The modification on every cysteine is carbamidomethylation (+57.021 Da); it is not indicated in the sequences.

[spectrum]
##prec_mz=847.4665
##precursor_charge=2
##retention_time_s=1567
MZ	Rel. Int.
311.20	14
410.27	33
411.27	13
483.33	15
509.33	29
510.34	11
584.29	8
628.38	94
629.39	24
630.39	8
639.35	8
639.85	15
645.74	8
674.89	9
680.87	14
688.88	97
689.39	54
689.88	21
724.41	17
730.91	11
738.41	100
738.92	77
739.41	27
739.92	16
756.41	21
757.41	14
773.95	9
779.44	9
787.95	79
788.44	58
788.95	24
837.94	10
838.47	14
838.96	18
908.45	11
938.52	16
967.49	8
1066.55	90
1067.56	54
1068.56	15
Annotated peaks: 628.38 y(6)+, 938.52 y(9)+ +PNV, 483.33 b(5)+, 756.41 b(8)+ +SAD, 967.49 b(10)+ +PN, 1066.55 b(11)+ +V, 639.35 b(13)++ +PN, 688.88 b(14)++ +V, 787.95 b(16)++ +VV, 738.41 b(8)-H2O+ or b(15)++, 838.47 precursor-H2O++, 629.39 y(6)+ 13C, 757.41 b(8)+ 13C, 1067.56 b(11)+ 13C
Proposed peptides: {"GRVAVSADPNVPNVVVT": "high"}
Formula: C73H124N22O24 | Monoisotopic mass: 1692.9159 Da | Precursor error: +1.5 ppm | Share of listed intensity explained: 54% | Bond coverage: 7 of 16 | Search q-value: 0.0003 | From protein: Rho GDP-dissociation inhibitor 1 (ARHGDIA, P52565) | Protein's organism: Homo sapiens | Observed mass: 1692.918 Da | Residues the ladder does not order: G1-V5, S6-D8, P9-N10, P12-N13

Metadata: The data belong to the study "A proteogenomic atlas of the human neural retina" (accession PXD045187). Species sampled: Homo sapiens. Experimental condition: material: neural retina; clinical group: healthy (no visual impairment). enzyme=chymotrypsin. Note that the instrument was timsTOF Pro 2. Fragments were measured at unit resolution, so match them within 0.5 m/z.